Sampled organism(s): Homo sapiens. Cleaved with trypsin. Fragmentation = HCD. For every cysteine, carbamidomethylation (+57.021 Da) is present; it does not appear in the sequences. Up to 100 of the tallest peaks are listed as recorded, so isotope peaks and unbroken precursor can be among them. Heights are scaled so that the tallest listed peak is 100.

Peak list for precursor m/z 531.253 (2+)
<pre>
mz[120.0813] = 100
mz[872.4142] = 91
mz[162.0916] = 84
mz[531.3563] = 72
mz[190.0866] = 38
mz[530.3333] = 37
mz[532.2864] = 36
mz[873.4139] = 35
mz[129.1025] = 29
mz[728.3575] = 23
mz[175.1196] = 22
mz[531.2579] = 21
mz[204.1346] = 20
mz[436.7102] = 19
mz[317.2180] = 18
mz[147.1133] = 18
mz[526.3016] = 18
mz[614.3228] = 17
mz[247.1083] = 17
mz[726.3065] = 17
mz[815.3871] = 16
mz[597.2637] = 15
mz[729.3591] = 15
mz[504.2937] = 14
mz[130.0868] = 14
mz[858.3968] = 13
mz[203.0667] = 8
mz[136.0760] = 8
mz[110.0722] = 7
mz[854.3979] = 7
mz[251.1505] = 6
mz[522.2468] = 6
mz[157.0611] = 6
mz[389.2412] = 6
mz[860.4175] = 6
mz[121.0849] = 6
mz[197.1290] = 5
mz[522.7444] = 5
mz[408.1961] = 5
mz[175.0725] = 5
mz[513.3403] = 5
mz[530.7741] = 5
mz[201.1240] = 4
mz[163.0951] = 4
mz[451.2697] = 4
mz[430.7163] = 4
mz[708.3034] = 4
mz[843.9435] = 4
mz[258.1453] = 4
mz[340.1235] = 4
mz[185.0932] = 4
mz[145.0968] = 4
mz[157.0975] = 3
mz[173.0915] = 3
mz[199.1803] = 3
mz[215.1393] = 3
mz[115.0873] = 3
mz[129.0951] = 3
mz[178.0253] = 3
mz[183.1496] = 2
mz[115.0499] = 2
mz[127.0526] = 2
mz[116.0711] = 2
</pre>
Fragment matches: 120.0813 is imm F, 872.4142 is y8, 162.0916 is a1, 190.0866 is b1, 873.4139 is y8 13C, 129.1025 is y1-H2O, 728.3575 is y6, 436.7102 is y8²⁺, 147.1133 is y1, 526.3016 is y4, 247.1083 is b2, 815.3871 is y7, 729.3591 is y6 13C, 130.0868 is y1-NH3, 203.0667 is internal-SD, 110.0722 is imm H, 854.3979 is y8-H2O, 251.1505 is internal-HL, 522.2468 is precursor-H2O²⁺, 157.0611 is internal-SS-H2O, 389.2412 is y3, 121.0849 is imm F 13C, 522.7444 is precursor-H2O²⁺ 13C, 408.1961 is y7²⁺, 175.0725 is internal-SS, 163.0951 is a1 13C, 258.1453 is y2-H2O, 340.1235 is internal-SDH
Potential peptides:
* [Acetyl]-FGSSDHLEK 99%
Calculated monoisotopic mass: 1060.4825 Da
Explained intensity: 60%
Backbone bonds with an ion: 6 of 8
Protein's organism: Homo sapiens